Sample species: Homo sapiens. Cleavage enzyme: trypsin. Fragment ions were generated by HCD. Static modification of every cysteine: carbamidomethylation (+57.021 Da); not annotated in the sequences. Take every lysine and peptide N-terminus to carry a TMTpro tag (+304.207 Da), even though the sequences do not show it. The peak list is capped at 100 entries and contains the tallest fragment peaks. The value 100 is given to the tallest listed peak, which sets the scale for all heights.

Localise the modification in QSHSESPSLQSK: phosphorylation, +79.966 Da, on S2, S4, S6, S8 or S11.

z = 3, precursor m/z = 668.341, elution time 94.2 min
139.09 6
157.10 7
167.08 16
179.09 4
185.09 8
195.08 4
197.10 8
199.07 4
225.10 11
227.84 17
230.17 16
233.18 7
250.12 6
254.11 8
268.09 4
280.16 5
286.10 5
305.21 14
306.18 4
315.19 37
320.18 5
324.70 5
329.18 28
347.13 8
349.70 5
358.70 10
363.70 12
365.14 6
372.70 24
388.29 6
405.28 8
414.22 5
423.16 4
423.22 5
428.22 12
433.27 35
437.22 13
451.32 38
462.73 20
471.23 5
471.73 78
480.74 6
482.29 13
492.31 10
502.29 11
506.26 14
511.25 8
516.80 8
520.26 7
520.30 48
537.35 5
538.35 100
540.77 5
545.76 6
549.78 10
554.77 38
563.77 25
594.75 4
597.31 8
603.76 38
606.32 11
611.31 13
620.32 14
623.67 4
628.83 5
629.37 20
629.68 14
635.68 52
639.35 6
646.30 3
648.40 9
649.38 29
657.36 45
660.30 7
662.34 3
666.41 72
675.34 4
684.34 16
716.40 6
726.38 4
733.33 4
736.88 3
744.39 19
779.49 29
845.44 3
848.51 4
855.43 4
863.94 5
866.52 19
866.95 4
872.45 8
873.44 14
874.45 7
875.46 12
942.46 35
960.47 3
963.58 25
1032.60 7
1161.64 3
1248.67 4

S6 bears the modification, and the peptide is QSHSES(ph)PSLQSK. The evidence from b4(2+) at 372.70, b4 at 744.39 and b5 at 873.44 fits S6 and not S4. Agreement with y6(2+) at 482.29, y5 at 866.52 and y6 at 963.58 is found for S6 but not for S8. b3(2+) at 329.18, b2 at 520.30 and b3 at 657.36: consistent with S6, not with S2.

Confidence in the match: near certain
Peaks accounted for: 451.32 -> y1 | 538.35 -> y2 | 666.41 -> y3 | 779.49 -> y4 | 866.52 -> y5 | 963.58 -> y6 | 482.29 -> y6(2+) | 433.27 -> b1 | 520.30 -> b2 | 657.36 -> b3 | 329.18 -> b3(2+) | 744.39 -> b4 | 372.70 -> b4(2+) | 873.44 -> b5 | 437.22 -> b5(2+) | 733.33 -> b10(2+) | 648.40 -> y3-18 | 649.38 -> y3-17 | 324.70 -> y3-18(2+) | 848.51 -> y5-18 | 1032.60 -> y7-98 | 516.80 -> y7-98(2+) | 1161.64 -> y8-98 | 1248.67 -> y9-98 | 736.88 -> y11-98(2+) | 502.29 -> b2-18 | 639.35 -> b3-18 | 320.18 -> b3-18(2+) | 726.38 -> b4-18 | 363.70 -> b4-18(2+) | 855.43 -> b5-18 | 428.22 -> b5-18(2+) | 942.46 -> b6-98 | 471.73 -> b6-98(2+) | 520.26 -> b7-98(2+) | 563.77 -> b8-98(2+) | 603.76 -> b8-18(2+) | 620.32 -> b9-98(2+) | 660.30 -> b9-18(2+) | 684.34 -> b10-98(2+) | 405.28 -> a1 | 492.31 -> a2 | 629.37 -> a3 | 716.40 -> a4 | 845.44 -> a5 | 635.68 -> precursor-98(3+) | 662.34 -> precursor-18(3+) | 157.10 -> int(PS-28) | 167.08 -> int(PS-18) | 185.09 -> int(PS) | 197.10 -> int(SH-28) | 225.10 -> int(SH) | 305.21 -> intact tag